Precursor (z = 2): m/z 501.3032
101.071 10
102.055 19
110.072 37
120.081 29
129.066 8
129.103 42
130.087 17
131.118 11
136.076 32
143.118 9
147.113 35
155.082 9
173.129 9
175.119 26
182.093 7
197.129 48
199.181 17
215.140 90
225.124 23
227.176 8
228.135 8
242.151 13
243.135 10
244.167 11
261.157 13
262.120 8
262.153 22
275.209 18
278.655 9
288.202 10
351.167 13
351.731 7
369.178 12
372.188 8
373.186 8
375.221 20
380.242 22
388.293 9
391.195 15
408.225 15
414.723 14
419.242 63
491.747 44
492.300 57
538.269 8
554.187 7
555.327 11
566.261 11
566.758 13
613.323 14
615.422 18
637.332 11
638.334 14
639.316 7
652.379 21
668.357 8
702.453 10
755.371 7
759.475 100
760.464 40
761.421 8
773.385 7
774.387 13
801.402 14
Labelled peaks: [(147.113, "y1"), (275.209, "y2"), (388.293, "y3"), (615.422, "y5"), (702.453, "y6"), (351.731, "y6^2"), (759.475, "y7"), (380.242, "y7^2"), (243.135, "b2"), (129.103, "y1-H2O"), (130.087, "y1-NH3"), (225.124, "b2-H2O"), (369.178, "b4-H2O"), (419.242, "b8-H2O^2"), (102.055, "a1"), (215.140, "a2"), (492.300, "precursor-H2O^2"), (228.135, "int. IN"), (372.188, "int. GSIN")]
Proposed sequence: EIGSINLKK (very strong)
Chemical formula: C44H80N12O14
Theoretical neutral mass: 1000.5917 Da
Mass error: +0.2 ppm
Intensity explained: 45%
Backbone bonds with an ion: 6 of 8
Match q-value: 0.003
Source protein: Translocation protein SEC63 homolog (Sec63, Q8VHE0)
Location: 280-288
Organism: Mus musculus
Observed mass: 1000.592 Da
Stretches of unproven order: E1-I2, I5-N6

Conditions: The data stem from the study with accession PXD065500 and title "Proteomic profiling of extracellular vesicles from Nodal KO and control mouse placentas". The sample was obtained from Mus musculus. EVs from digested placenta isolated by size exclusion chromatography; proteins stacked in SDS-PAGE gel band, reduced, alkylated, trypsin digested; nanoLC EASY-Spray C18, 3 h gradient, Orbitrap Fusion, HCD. Experimental condition: material: placental extracellular vesicles; time: embryonic day 10.5; extract: size exclusion chromatography EVs, gel band. The digestion used trypsin. The peptides were measured on Orbitrap Fusion.